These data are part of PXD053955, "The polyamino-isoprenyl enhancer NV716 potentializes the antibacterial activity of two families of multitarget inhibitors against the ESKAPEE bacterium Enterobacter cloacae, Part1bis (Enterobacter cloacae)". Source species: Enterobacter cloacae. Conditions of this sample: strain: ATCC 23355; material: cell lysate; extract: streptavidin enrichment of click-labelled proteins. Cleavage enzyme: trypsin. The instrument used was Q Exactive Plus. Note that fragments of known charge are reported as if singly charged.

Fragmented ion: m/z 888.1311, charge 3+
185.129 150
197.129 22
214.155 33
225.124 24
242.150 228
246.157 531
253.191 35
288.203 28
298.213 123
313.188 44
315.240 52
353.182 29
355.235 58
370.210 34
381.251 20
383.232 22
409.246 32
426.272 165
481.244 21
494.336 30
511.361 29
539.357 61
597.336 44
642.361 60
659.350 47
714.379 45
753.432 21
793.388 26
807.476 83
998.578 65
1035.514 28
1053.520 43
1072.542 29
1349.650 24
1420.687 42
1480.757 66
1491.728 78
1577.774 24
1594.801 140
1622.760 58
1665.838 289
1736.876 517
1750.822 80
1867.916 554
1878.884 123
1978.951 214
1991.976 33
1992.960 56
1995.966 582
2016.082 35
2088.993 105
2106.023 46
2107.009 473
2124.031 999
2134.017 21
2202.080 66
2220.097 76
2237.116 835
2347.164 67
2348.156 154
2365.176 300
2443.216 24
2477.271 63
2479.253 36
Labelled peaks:
m/z 185.13: b2
m/z 214.16: internal-LQ-CO
m/z 242.15: internal-LQ
m/z 246.16: y2
m/z 298.21: b3
m/z 355.24: internal-LLQ
m/z 370.21: internal-QIQ
m/z 409.25: b4-NH3
m/z 426.27: b4
m/z 511.36: a5
m/z 539.36: b5
m/z 642.36: y6
m/z 659.35: y12++
m/z 998.58: y9
m/z 1053.52: y19-H2O++
m/z 1480.76: y13
m/z 1577.77: y14-NH3
m/z 1594.80: y14
m/z 1665.84: y15
m/z 1736.88: y16
m/z 1867.92: y17
m/z 1978.95: y18-NH3
m/z 1995.97: y18
m/z 2106.02: y19-H2O
m/z 2107.01: y19-NH3
m/z 2124.03: y19
m/z 2220.10: y20-NH3
m/z 2237.12: y20
m/z 2347.16: y21-H2O
m/z 2348.16: y21-NH3
m/z 2365.18: y21
Match: ALLQIQQMAANYGFDISRPAIDAR
ID confidence: very strong
PTMs: none; Molecular formula: C117H188N34O35S; Error: +0.7 ppm; Bonds covered: 14 of 23; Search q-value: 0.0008; Stretches of unproven order: A1-L2, G13-D15, I16-R18, P19-D22, A23-R24